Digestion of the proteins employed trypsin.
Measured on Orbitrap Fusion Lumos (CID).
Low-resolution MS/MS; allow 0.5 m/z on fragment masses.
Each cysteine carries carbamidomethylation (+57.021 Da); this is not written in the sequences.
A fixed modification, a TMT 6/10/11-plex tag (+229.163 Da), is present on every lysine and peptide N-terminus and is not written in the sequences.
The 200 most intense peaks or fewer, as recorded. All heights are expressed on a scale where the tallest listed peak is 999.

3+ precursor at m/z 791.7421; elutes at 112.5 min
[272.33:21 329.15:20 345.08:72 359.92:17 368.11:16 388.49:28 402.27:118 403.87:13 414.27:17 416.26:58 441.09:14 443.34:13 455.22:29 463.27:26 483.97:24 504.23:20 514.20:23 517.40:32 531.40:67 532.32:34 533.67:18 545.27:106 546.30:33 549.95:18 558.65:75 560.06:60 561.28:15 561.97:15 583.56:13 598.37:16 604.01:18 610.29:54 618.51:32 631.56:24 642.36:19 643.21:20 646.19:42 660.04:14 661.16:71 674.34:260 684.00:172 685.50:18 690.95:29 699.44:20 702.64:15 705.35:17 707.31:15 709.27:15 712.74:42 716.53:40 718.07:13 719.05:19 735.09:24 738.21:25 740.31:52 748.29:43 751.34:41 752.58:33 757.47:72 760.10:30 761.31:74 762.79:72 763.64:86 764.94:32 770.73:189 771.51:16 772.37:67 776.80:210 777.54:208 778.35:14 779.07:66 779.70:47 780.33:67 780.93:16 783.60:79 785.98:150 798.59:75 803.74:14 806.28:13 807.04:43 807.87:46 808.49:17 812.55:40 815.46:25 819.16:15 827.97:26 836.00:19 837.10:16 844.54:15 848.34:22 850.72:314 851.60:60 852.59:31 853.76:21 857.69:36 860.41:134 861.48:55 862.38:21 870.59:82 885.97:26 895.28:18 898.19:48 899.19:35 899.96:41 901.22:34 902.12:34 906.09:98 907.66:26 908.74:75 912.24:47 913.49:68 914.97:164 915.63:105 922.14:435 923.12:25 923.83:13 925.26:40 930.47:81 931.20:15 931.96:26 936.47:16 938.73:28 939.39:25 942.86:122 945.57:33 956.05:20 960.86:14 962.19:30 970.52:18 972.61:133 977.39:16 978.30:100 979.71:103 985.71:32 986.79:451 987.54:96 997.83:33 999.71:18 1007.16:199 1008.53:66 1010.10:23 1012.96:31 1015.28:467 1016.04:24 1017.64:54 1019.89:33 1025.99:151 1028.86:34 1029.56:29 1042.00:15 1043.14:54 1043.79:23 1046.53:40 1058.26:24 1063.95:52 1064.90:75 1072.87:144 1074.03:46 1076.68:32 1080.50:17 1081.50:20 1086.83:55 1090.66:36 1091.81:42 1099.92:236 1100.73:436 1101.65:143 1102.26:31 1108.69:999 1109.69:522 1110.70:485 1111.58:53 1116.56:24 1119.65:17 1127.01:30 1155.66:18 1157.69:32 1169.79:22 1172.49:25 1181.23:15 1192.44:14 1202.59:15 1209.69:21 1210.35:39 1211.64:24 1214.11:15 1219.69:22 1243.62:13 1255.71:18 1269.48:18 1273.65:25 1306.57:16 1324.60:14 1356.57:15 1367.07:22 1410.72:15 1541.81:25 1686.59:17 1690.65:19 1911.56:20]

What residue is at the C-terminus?
It is arginine (R).

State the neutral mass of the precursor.
Multiplying (m/z − 1.00728) by 3 gives a neutral mass of 2372.204 Da.

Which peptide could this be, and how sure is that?
DAEEWFFTKTEELNR
Estimated confidence: near certain

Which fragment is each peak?
402.27 y3
416.26 b2
531.40 y4
545.27 b3
546.30 b3 iso1
674.34 b4
684.00 y9++
757.47 y10++
761.31 y6
785.98 parent-H2O+++
807.04 b9++
850.72 y11++
860.41 b5
861.48 b5 iso1
906.09 y12-H2O++
914.97 y12++
922.14 b11++
979.71 y13++
986.79 b12++
1015.28 y14++
1043.14 b13++
1099.92 b14++
1219.69 y8